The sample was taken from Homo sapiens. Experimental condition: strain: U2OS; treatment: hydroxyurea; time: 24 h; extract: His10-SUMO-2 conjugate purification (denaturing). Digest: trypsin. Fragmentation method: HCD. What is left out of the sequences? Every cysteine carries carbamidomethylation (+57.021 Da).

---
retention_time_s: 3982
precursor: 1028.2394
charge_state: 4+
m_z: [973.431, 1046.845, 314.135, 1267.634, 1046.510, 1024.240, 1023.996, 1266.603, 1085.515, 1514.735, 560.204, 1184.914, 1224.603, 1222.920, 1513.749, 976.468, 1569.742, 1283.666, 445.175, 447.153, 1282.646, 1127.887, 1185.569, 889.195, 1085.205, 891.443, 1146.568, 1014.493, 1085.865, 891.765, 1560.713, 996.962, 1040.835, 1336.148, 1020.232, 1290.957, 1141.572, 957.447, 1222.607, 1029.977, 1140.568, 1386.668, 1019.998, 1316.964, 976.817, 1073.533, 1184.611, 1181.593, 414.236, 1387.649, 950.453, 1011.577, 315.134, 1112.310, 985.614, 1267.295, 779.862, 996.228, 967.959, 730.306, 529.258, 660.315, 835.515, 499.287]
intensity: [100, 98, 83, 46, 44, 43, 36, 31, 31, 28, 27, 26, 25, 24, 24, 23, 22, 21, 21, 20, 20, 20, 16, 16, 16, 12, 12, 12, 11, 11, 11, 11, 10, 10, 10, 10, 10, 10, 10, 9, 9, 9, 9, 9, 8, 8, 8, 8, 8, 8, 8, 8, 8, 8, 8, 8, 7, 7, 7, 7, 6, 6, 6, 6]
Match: [Acetyl]-AEAMDLGKDPNGPTHSSTLFVRDDGSSMSFYVRPSPAK, 0.90
PTMs: acetylation on the N-terminus
Formula: C177H273N49O60S2
Precursor mass error: +0.6 ppm
Explained intensity: 54%
Species: Homo sapiens
Matched peaks: 314.135 [b3], 414.236 [internal-DLGK], 445.175 [b4], 447.153 [internal-EAMD], 499.287 [y5], 560.204 [b5], 730.306 [b7], 779.862 [b15-H2O++], 950.453 [y17++], 973.431 [b9], 1023.996 [precursor-NH3++++], 1024.240 [precursor-NH3++++ M+1], 1046.510 [y29+++], 1046.845 [y29+++ M+1], 1073.533 [y19++], 1146.568 [y32+++], 1222.607 [y34+++], 1267.634 [y23++], 1282.646 [y11], 1336.148 [y24++], 1386.668 [y25++], 1513.749 [y14]